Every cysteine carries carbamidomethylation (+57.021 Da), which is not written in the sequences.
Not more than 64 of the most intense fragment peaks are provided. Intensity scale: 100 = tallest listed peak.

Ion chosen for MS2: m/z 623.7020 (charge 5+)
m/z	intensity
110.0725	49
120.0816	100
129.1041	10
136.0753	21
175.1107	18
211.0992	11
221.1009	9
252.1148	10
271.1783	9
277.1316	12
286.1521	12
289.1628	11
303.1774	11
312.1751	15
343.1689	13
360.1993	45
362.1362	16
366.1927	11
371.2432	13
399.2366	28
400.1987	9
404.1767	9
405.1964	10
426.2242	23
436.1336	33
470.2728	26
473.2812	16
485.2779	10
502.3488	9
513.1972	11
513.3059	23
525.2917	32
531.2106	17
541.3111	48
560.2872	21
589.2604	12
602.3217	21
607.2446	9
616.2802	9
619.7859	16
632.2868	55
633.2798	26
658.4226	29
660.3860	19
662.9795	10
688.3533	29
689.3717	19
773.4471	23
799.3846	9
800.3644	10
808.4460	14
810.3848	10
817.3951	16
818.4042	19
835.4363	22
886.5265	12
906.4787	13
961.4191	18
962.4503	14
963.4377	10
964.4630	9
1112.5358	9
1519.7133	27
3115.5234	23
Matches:
- RCSLDITDQHRHPNVSSFFEYVHNR | 90%
Chemical formula: C134H200N44O41S; Monoisotopic mass: 3113.4638 Da; Bond coverage: 10 of 24; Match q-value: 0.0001
Ions assigned:
289.1628  y2
426.2242  y3
525.2917  y4
688.3533  y5
817.3951  y6
964.4630  y7
400.1987  y9 3+
404.1767  b3
632.2868  b5
1519.7133  b12
799.3846  y6-H2O
800.3644  y6-NH3
110.0725  imm. H
120.0816  imm. F
136.0753  imm. Y

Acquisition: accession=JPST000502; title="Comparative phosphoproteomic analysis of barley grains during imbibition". Recorded for this sample: organism: Hordeum vulgare; strain: Golden Promise; material: embryo; extract: phosphopeptide enrichment (HAMMOC, titania). Peptides were generated by digestion with trypsin. MS used: TripleTOF 5600.